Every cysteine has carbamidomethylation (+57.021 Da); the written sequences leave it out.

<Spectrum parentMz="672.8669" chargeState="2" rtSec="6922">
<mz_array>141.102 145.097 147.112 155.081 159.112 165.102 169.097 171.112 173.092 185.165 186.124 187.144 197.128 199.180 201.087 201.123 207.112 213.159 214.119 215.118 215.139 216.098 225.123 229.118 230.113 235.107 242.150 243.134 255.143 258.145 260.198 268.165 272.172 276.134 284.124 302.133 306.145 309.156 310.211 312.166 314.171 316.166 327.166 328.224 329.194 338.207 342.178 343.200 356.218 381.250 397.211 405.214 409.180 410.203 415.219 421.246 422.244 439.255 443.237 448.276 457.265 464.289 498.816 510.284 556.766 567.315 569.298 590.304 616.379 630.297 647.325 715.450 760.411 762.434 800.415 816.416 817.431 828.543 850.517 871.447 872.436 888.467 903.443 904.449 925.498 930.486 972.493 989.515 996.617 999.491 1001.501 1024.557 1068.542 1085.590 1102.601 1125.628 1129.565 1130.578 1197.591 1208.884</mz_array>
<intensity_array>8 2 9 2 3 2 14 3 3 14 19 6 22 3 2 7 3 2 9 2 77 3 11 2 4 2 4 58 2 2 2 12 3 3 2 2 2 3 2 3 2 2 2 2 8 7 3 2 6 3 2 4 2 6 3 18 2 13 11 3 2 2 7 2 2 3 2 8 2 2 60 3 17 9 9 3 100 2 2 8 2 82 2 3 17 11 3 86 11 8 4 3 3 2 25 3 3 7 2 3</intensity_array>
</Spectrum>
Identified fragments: 272.172 -> y2 | 329.194 -> y3 | 443.237 -> y4 | 590.304 -> y5 | 647.325 -> y6 | 760.411 -> y7 | 817.431 -> y8 | 888.467 -> y9 | 989.515 -> y10 | 1102.601 -> y11 | 243.134 -> b2 | 356.218 -> b3 | 457.265 -> b4 | 255.143 -> y2-17 | 312.166 -> y3-17 | 630.297 -> y6-17 | 871.447 -> y9-17 | 972.493 -> y10-17 | 225.123 -> b2-18 | 338.207 -> b3-18 | 439.255 -> b4-18 | 567.315 -> b6-18 | 215.139 -> a2 | 328.224 -> a3 | 145.097 -> int(TA-28) | 155.081 -> int(GP) | 171.112 -> int(GL) | 173.092 -> int(TA) | 230.113 -> int(TAG) | 242.150 -> int(AGL) | 343.200 -> int(LTAG)
Putative peptide: ELLTAGLGFNGPR - very strong, 99%
Mods: none
Molecular formula: C60H97N17O18
Backbone bonds with an ion: 10 of 12
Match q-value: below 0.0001
Source protein: Uncharacterized protein (B9G79_00810, A0A1Z3N408)
Location: 236-248
Precursor neutral mass: 1343.719 Da
Order taken from the database: E1-L2, P12-R13

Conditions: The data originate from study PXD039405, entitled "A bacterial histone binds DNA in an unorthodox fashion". Conditions of this sample: organism: Bdellovibrio bacteriovorus; material: cells; extract: whole cell extract; method: Q Exactive, HCD, 120 min gradient. Digestion was done with trypsin. Fragmentation was carried out by HCD.